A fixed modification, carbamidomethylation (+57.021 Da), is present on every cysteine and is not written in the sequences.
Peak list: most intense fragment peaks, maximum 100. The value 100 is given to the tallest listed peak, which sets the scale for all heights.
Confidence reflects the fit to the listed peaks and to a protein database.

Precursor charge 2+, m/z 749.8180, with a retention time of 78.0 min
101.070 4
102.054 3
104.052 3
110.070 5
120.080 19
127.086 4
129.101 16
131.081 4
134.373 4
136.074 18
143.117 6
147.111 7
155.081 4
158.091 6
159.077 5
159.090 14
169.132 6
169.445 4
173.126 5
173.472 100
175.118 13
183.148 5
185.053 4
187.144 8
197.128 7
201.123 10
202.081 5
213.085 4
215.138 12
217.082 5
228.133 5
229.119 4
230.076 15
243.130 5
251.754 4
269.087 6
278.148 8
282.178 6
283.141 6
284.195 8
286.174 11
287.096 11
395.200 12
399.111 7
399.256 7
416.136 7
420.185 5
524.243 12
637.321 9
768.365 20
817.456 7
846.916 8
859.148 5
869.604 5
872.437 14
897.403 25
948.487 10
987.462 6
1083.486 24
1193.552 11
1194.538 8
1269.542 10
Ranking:
* DNGEWEMIEGYR, 99%
Modifications: none
Molecular formula: C64H91N17O23S
Mass error: +1.3 ppm
Backbone bonds with an ion: 9 of 11
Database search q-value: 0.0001
Protein match: Glutamate dehydrogenase (ROHU_019788, A0A498N0H7)
Position in protein: 111-122
Measured neutral mass: 1497.621 Da
Residues whose order the peaks leave open: D1-N2, G10-Y11
Assigned peaks: 175.12 y(1), 395.20 y(3), 524.24 y(4), 637.32 y(5), 768.37 y(6), 897.40 y(7), 1083.49 y(8), 1269.54 y(10), 230.08 b(2), 287.10 b(3), 416.14 b(4), 158.09 y(1)-NH3, 269.09 b(3)-H2O, 399.11 b(4)-NH3, 202.08 a(2), 102.05 Imm-E, 104.05 Imm-M, 136.07 Imm-Y, 159.09 Imm-W

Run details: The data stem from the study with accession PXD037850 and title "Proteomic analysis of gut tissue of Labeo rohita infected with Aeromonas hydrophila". Species sampled: Labeo rohita. Enzyme used for proteolysis: trypsin. Setup: Orbitrap Fusion, HCD.